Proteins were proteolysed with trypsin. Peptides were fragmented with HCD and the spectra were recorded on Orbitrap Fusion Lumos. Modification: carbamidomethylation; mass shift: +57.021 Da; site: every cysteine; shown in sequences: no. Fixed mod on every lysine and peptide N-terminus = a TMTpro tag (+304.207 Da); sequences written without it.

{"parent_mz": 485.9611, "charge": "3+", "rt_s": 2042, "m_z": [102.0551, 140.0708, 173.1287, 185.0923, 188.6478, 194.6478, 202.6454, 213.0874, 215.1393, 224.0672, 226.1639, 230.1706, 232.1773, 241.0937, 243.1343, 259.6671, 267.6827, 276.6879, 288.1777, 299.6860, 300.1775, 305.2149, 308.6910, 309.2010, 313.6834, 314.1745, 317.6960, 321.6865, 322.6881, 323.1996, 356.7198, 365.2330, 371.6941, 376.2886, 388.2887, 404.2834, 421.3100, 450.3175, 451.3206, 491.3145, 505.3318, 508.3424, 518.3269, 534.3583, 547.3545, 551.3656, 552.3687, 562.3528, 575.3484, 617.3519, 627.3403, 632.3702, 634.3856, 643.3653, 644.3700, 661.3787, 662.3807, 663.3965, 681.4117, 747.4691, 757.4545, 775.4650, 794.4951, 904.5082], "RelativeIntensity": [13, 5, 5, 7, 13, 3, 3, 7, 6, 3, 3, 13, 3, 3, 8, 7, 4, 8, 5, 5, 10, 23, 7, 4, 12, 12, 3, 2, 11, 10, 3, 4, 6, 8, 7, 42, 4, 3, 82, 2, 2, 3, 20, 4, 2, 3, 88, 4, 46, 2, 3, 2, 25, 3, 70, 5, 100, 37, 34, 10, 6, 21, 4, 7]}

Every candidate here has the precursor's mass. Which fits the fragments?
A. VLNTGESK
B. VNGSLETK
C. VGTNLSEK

B fits best. The matched b and y ions number 3 for A, 12 for B and 4 for C.

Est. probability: 0.99
Labelled peaks: y1 = 451.3206 | y1++ = 226.1639 | y2 = 552.3687 | y2++ = 276.6879 | y3 = 681.4117 | y4 = 794.4951 | b1 = 404.2834 | b2 = 518.3269 | b3 = 575.3484 | b4 = 662.3807 | b5 = 775.4650 | b6 = 904.5082 | y2-H2O = 534.3583 | y2-H2O++ = 267.6827 | y3-H2O = 663.3965 | b4-H2O = 644.3700 | b5-H2O = 757.4545 | a1 = 376.2886 | a3 = 547.3545 | a4 = 634.3856 | a5 = 747.4691 | int(LE-CO) = 215.1393 | int(LE) = 243.1343 | imm(E) = 102.0551 | cleaved tag = 305.2149